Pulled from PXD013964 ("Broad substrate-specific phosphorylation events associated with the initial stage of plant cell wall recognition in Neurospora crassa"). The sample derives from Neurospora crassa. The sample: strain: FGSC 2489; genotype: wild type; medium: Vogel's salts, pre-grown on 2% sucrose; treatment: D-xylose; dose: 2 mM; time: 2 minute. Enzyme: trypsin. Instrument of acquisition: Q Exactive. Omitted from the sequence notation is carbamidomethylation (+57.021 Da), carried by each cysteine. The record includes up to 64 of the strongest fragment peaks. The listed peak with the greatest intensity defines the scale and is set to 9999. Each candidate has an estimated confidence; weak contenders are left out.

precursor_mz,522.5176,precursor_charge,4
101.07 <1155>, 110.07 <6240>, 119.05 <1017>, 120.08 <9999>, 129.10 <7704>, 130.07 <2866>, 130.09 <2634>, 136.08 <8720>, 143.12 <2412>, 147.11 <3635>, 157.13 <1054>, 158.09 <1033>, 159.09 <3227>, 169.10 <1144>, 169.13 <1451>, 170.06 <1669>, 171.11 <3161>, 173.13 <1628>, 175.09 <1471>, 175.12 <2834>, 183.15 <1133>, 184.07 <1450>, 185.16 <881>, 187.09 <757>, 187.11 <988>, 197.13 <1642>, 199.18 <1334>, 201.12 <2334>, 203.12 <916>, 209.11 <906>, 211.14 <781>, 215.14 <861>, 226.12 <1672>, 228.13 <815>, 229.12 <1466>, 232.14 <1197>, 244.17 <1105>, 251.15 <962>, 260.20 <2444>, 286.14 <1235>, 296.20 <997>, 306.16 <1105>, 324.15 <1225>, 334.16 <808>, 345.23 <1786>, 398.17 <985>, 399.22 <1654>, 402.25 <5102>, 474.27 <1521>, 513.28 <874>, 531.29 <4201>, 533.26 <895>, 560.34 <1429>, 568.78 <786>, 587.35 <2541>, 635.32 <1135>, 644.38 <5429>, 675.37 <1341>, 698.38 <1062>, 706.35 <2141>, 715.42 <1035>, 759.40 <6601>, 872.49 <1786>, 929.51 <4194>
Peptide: VDKDGNIWHALYDGGSVIK (high, 90%)
Mods: none | Formula: C94H143N25O29 | Calculated mass: 2086.0484 Da | Cleavages seen: 6 of 18 | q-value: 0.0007 | Protein match: Calcium homeostasis protein Regucalcin (NCU00326, U9WGW9) | Residues: 218-236 | Protein's organism: Neurospora crassa
What each peak is:
101.07 <1155> (?), 110.07 <6240> (immonium H), 119.05 <1017> (?), 120.08 <9999> (?), 129.10 <7704> (y(1)-H2O), 130.07 <2866> (?), 130.09 <2634> (y(1)-NH3), 136.08 <8720> (immonium Y), 143.12 <2412> (?), 147.11 <3635> (y(1)), 157.13 <1054> (?), 158.09 <1033> (?), 159.09 <3227> (immonium W), 169.10 <1144> (?), 169.13 <1451> (?), 170.06 <1669> (?), 171.11 <3161> (?), 173.13 <1628> (?), 175.09 <1471> (?), 175.12 <2834> (?), 183.15 <1133> (?), 184.07 <1450> (?), 185.16 <881> (?), 187.09 <757> (?), 187.11 <988> (a(2)), 197.13 <1642> (?), 199.18 <1334> (?), 201.12 <2334> (?), 203.12 <916> (?), 209.11 <906> (?), 211.14 <781> (?), 215.14 <861> (y(4)-NH3++), 226.12 <1672> (?), 228.13 <815> (?), 229.12 <1466> (?), 232.14 <1197> (?), 244.17 <1105> (?), 251.15 <962> (?), 260.20 <2444> (y(2)), 286.14 <1235> (?), 296.20 <997> (?), 306.16 <1105> (?), 324.15 <1225> (?), 334.16 <808> (?), 345.23 <1786> (?), 398.17 <985> (?), 399.22 <1654> (?), 402.25 <5102> (?), 474.27 <1521> (?), 513.28 <874> (?), 531.29 <4201> (?), 533.26 <895> (b(9)++), 560.34 <1429> (y(6)), 568.78 <786> (b(10)++), 587.35 <2541> (?), 635.32 <1135> (?), 644.38 <5429> (?), 675.37 <1341> (y(7)), 698.38 <1062> (?), 706.35 <2141> (?), 715.42 <1035> (?), 759.40 <6601> (?), 872.49 <1786> (?), 929.51 <4194> (?)